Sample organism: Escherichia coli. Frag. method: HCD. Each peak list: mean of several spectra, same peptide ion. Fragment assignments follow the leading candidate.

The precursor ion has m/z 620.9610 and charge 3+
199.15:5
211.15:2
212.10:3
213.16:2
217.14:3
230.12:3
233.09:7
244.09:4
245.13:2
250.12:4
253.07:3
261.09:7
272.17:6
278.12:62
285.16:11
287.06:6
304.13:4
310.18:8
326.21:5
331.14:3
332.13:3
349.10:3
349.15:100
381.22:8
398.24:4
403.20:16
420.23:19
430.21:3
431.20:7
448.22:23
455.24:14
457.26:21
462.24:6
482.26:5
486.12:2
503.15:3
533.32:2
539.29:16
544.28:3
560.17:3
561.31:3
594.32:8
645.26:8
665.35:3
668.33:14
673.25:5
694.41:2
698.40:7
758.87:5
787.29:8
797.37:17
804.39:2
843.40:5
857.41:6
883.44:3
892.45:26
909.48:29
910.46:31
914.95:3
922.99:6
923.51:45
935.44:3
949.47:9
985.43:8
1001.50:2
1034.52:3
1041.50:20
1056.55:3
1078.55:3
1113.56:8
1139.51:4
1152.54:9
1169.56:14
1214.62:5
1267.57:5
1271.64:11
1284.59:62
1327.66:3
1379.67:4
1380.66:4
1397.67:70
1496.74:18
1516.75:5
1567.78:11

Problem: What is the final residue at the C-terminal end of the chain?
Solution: K (lysine).

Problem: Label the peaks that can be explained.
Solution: 349.15 (b3), 278.12 (b2), 910.46 (y8), 892.45 (y8-18), 448.22 (b4), 420.23 (a4), 797.37 (y7), 539.29 (y5), 668.33 (y6), 285.16 (int NAV), 381.22 (y3), 310.18 (y2), 261.09 (b2-17), 431.20 (b4-17), 482.26 (y4), 250.12 (a2), 398.24 (int NAVI), 561.31 (b5), 331.14 (b3-18), 430.21 (b4-18), 332.13 (b3-17), 230.12 (int GTA), 544.28 (b5-17), 212.10 (int GTA-18), 804.39 (b7), 533.32 (a5)

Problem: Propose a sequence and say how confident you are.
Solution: YNAVIDQM(+15.99)LEEGTAYK
P(correct): 99%

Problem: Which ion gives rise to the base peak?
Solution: m/z 349.15 is b3: the first 3 residues (YNA), charge 1+.

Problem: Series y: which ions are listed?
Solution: y2, y3, y4, y5, y6, y7 and y8.